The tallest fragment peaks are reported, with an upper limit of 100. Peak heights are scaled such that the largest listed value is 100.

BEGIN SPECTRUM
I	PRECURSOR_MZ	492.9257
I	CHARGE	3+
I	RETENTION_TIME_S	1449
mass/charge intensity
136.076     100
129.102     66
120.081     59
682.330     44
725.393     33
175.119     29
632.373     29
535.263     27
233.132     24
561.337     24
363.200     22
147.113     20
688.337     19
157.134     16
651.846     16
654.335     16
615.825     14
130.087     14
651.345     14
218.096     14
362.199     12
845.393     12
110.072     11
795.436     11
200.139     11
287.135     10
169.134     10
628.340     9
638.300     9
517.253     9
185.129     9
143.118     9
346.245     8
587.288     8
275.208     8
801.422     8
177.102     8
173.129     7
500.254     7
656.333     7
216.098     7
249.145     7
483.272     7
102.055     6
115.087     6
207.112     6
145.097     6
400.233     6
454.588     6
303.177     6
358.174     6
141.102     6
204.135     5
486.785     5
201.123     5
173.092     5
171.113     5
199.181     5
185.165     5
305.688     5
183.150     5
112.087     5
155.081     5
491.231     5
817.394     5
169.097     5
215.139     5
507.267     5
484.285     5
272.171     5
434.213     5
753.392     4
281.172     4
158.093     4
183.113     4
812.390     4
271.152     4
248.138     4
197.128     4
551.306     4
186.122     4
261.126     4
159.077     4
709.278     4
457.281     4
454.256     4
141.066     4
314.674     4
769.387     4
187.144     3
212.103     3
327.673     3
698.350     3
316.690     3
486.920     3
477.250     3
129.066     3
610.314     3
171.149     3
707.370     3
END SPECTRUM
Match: NRYTFYASQAKK, 99%
Modified residues: none; Molecular formula: C67H101N19O19; Explained intensity: 47%; Cleavages seen: 9 of 11; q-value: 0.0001
Fragment matches: immonium Y (136.076), y_1-H2O (129.102), immonium F (120.081), b_5 (682.330), y_6 (632.373), b_4 (535.263), y_5 (561.337), y_1 (147.113), a_5 (654.335), y_1-NH3 (130.087), b_6 (845.393), y_7 (795.436), internal ASQ (287.135), b_4-H2O (517.253), y_3 (346.245), y_2 (275.208), internal ASQA (358.174), immonium R-NH3 (112.087), a_6 (817.394), a_4 (507.267), b_3 (434.213), y_5 2+ (281.172), b_2 (271.152), y_4-NH3 (457.281), y_6 2+ (316.690), precursor-H2O 3+ (486.920)

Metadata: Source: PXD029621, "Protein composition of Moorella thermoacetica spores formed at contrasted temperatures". Taxon: Moorella thermoacetica ATCC 39073. Conditions of this sample: strain: ATCC 39073; material: spores; treatment: sporulation at 55 °C; medium: meat liver agar; extract: total spore protein extract. Peptides were generated by digestion with trypsin. Peptides were fragmented with HCD and the spectra were recorded on Exactive Plus.